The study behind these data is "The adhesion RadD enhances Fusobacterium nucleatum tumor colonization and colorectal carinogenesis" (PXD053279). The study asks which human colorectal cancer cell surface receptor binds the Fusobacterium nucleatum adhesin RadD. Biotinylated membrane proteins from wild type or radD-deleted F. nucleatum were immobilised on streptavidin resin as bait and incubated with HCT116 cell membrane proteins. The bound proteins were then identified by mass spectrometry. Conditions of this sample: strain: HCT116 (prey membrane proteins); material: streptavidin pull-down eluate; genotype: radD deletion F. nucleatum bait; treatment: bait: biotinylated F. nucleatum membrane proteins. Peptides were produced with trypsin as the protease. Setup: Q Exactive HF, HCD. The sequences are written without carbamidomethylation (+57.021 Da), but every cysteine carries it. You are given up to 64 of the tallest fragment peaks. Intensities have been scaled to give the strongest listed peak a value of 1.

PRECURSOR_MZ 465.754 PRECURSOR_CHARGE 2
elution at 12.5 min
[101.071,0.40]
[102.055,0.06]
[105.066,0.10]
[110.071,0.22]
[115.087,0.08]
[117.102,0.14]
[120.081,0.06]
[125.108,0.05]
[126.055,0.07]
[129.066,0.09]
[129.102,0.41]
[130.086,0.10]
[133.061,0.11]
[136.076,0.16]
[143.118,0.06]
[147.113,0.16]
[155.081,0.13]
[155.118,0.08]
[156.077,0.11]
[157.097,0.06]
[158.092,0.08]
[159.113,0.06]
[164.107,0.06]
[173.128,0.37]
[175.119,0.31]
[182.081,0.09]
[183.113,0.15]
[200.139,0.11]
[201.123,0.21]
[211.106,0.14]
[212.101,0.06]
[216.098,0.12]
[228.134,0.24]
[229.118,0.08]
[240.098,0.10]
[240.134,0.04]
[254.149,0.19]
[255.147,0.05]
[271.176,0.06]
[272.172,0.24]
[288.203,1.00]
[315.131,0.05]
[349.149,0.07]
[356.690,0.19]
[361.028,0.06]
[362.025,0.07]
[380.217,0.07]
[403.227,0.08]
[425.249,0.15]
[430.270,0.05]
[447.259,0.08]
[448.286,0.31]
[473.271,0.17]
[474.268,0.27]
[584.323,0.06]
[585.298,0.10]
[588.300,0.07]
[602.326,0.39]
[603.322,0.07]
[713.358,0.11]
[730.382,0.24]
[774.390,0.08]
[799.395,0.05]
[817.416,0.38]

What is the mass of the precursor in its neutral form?
929.493 Da, i.e. (m/z − 1.00728) × 2.

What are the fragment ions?
175.119 y1 +R; 288.203 y2 +L; 403.227 y3 +D; 474.268 y4 +A; 602.326 y5 +Q; 730.382 y6 +Q; 817.416 y7 +S; 201.123 b2 +LS; 158.092 y1-NH3; 271.176 y2-NH3; 585.298 y5-NH3; 713.358 y6-NH3; 356.690 y6-H2O^2+; 183.113 b2-H2O; 173.128 a2; 216.098 internal-SQ; 229.118 internal-DL; 315.131 internal-QAD; 101.071 Imm-Q

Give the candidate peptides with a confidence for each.
LSQQADLR - very high

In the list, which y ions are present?
y1, y2, y3, y4, y5, y6 and y7.